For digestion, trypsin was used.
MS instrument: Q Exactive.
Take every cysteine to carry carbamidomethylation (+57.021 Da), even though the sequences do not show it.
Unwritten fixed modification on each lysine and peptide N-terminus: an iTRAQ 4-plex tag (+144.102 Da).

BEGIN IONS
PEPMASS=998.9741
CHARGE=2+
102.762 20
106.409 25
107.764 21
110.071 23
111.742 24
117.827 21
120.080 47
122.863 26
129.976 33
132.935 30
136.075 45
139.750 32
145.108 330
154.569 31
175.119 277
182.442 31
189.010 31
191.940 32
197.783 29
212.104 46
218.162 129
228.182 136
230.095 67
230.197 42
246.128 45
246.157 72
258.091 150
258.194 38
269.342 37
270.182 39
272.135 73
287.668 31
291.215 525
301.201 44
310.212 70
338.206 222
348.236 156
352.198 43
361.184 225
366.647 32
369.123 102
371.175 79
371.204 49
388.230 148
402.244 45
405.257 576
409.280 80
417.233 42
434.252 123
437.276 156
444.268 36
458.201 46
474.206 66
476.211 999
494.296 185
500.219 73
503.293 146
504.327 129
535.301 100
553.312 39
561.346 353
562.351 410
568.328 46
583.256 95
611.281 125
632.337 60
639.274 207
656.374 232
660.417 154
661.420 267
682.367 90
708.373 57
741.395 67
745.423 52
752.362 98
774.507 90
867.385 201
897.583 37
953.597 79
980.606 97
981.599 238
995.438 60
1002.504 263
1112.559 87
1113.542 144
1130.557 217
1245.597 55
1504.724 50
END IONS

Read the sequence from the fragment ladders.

The precursor sits at m/z 998.9741 with charge 2+, so the neutral mass is 1995.934 Da.

Reading the y ions from the C-terminus, with water plus a proton (19.018) as the start:
y1 175.119: +156.101 = R
y3 402.244: +227.125 = possibly A + R, or L/I + N, or Q + V (order not shown)
y4 503.293: +101.049 = T
y5 632.337: +129.044 = E
y6 745.423: +113.086 = L/I
y8 1002.504: +257.081 = possibly C(+57.02) + P (order not shown)
y9 1130.557: +128.053 = Q
y10 1245.597: +115.040 = D
The gap from the last y ion to the whole peptide (MH+) is 751.34, which corresponds to residues left unassigned

Take a proton (1.007) as the start and read the b series from the N-terminus:
b1 246.157: +245.150 = T with the terminal +144.10
b2 361.184: +115.027 = D
b3 476.211: +115.027 = D
b4 639.274: +163.063 = Y
b5 752.362: +113.088 = L/I
b6 867.385: +115.023 = D
b7 995.438: +128.053 = Q

These singly charged ions give only part of the sequence: TDDYLDQ[gap 257.081]LET[gap 227.125]R. Leu and Ile weigh the same, so both are written L.

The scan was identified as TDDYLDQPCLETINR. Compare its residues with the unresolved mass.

257.081 Da is PC(+57.02), whose residues add up to 257.083.
227.125 Da is IN, whose residues add up to 227.127.
Total: 1995.933 Da calculated, 1995.934 Da from the precursor.

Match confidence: very high
Matched peaks:
ion	m/z
b3	476.211
whole tag	145.108
y1	175.119
y8	1002.504
b2	361.184
y9	1130.557
b4	639.274
b6	867.385
y4	503.293
y9-NH3	1113.542
a1	218.162
a4	611.281
b5	752.362
y9-H2O	1112.559
PCL internal	371.175
PCLE internal	500.219
y2-NH3	272.135
b1	246.157
y5	632.337
b7	995.438
y10	1245.597
y6	745.423
b3-H2O	458.201
immonium Y	136.075
y3	402.244